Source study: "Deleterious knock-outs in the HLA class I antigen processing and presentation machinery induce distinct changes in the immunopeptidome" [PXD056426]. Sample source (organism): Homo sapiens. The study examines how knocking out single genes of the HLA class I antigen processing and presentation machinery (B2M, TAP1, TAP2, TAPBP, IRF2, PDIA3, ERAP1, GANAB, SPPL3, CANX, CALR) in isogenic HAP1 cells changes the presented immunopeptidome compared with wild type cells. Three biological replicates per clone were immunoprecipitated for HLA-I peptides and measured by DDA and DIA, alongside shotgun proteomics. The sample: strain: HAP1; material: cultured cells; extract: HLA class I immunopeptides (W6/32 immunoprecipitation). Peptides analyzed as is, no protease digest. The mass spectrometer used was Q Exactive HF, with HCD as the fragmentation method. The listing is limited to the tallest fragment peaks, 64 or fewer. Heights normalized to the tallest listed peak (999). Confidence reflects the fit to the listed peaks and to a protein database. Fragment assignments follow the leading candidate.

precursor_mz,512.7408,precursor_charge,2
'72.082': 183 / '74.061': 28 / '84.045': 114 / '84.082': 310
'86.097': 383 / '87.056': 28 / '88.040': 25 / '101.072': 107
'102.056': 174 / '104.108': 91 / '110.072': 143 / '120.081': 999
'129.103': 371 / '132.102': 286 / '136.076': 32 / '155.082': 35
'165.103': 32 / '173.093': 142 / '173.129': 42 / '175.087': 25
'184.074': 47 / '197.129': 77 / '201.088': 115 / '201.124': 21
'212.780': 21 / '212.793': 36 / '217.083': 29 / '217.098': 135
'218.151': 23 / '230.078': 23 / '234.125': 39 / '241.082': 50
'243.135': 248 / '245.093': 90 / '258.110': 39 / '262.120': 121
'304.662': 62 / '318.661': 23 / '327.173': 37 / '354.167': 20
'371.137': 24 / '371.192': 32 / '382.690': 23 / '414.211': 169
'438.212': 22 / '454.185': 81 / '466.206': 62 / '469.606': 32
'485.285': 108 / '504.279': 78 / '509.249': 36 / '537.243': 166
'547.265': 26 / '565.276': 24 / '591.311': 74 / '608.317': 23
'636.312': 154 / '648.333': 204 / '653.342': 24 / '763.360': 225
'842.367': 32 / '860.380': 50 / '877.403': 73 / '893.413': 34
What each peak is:
- 132.102: y1
- 504.279: y4
- 591.311: y5
- 648.333: y6
- 763.360: y7
- 877.403: y8
- 262.120: b2
- 243.135: y2-H2O
- 860.380: y8-NH3
- 245.093: b2-NH3
- 234.125: a2
- 230.078: int(ND)
- 84.045: imm E-H2O
- 86.097: imm L/I
- 87.056: imm N
- 88.040: imm D
- 102.056: imm E
- 120.081: imm F
Match: FNDGSSREL
Chance of being right: 99%
Formula: C42H65N13O17
Cleavages seen: 6 of 8
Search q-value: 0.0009
Source protein: Tumor susceptibility gene 101 protein (TSG101, Q99816)
Species: Homo sapiens
Observed mass: 1023.467 Da
Residues whose order the peaks leave open: S6-E8